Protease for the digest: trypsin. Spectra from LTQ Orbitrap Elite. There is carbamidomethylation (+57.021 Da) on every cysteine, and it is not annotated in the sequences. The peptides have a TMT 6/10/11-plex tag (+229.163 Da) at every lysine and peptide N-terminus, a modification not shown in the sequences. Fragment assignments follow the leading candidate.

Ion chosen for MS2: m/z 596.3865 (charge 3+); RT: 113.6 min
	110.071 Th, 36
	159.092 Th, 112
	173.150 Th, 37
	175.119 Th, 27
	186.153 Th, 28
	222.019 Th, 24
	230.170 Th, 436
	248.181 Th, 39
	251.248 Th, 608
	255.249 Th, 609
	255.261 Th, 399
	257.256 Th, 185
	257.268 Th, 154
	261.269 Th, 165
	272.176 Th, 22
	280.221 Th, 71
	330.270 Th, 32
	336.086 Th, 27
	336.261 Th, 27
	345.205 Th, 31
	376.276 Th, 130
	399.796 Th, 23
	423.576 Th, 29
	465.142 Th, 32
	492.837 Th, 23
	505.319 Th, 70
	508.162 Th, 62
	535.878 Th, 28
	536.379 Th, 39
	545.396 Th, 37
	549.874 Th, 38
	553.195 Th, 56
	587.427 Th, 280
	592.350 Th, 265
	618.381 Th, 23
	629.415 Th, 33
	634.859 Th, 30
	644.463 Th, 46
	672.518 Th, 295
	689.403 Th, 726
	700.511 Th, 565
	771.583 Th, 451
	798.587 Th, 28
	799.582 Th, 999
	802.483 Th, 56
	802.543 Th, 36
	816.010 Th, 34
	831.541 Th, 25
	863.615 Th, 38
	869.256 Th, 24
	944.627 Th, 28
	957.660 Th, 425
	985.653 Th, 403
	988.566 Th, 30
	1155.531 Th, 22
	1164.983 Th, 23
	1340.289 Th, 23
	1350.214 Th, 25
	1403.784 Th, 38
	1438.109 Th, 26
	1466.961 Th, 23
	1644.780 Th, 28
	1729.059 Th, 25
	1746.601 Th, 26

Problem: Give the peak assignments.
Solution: {"y1": 376.276, "y2": 505.319, "y3": 592.350, "y4": 689.403, "y4(2+)": 345.205, "y5": 802.483, "y6": 988.566, "b1": 587.427, "b2": 700.511, "b3": 799.582, "b4": 985.653, "b5(2+)": 549.874, "a2": 672.518, "a3": 771.583, "a4": 957.660, "imm. W": 159.092, "tag ion": 230.170}

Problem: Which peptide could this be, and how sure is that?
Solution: KLVWIPSEK [99%]

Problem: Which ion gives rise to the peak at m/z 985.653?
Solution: m/z 985.653 represents b4, namely the first 4 residues (KLVW), charge 1+.

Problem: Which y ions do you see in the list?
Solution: y1, y2, y3, y4, y5 and y6.

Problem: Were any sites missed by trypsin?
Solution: missed=1; after K1.